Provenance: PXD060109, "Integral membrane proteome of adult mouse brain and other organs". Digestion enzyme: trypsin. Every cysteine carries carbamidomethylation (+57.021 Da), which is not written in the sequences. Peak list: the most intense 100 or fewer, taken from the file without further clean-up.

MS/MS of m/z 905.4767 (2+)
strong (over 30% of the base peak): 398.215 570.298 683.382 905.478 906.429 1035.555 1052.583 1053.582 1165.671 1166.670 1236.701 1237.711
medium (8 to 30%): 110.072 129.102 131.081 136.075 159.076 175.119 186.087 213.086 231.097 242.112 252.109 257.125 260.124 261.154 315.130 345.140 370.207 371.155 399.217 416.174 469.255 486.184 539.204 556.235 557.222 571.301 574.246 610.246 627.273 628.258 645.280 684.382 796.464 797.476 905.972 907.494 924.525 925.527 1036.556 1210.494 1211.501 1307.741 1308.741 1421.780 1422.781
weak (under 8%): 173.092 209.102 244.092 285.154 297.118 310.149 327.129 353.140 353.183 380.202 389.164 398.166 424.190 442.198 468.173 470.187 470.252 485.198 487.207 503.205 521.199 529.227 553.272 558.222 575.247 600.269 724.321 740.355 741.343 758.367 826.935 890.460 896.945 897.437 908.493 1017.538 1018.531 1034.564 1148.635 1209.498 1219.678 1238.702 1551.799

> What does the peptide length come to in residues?
Its length is 17 residues.

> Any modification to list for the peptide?
Modifications to report: none.

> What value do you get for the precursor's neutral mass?
In daltons, 1808.939, from (m/z − 1.00728) × 2.

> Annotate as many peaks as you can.
y2 +NK at 261.154; y3 +H at 398.215; y4 +A at 469.255; y5 +T at 570.298; y6 +I at 683.382; y7 +L at 796.464; y8 +Q at 924.525; y9 +Q at 1052.583; y10 +I at 1165.671; y11 +A at 1236.701; y12 +A at 1307.741; y13 +N at 1421.780; b2 +SA at 159.076; b3 +T at 260.124; b4 +E at 389.164; b5 +N at 503.205; b6 +A at 574.246; b7 +A at 645.280; b8 +I at 758.367; y1-H2O at 129.102; y3-H2O at 380.202; y5-NH3 at 553.272; y8-NH3 at 907.494; y9-H2O at 1034.564; y9-NH3 at 1035.555; y10-NH3 at 1148.635; y11-NH3 at 1219.678; b3-H2O at 242.112; b4-H2O at 371.155; b5-H2O at 485.198; b5-NH3 at 486.184; b6-H2O at 556.235; b6-NH3 at 557.222; b7-H2O at 627.273; b7-NH3 at 628.258; b8-H2O at 740.355; b8-NH3 at 741.343; a2 at 131.081; precursor 2+ at 905.478; int AT at 173.092; int NA at 186.087; int AH at 209.102; int TE-H2O at 213.086; int TE at 231.097; int EN at 244.092; int HN at 252.109; int QQ at 257.125; int ENA-H2O at 297.118; int TAH at 310.149; int ENA at 315.130; int TEN-H2O at 327.129; int TEN at 345.140; int IQQ at 370.207; int ATEN at 416.174; int TAHN at 424.190; imm H at 110.072; y3 13C at 399.217; b6-NH3 13C at 558.222; y5 13C at 571.301; b6 13C at 575.247; y6 13C at 684.382; precursor 2+ 13C at 905.972; y8-NH3 13C at 908.493; y8 13C at 925.527; y9-NH3 13C at 1036.556; y9 13C at 1053.582; y10 13C at 1166.670; y11 13C at 1237.711; y12 13C at 1308.741; y13 13C at 1422.781

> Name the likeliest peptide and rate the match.
SATENAAIQQLITAHNK
Confidence: very high
Also possible: none in contention

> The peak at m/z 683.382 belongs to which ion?
It is y6 at m/z 683.382: the last 6 residues (ITAHNK), charge 1+.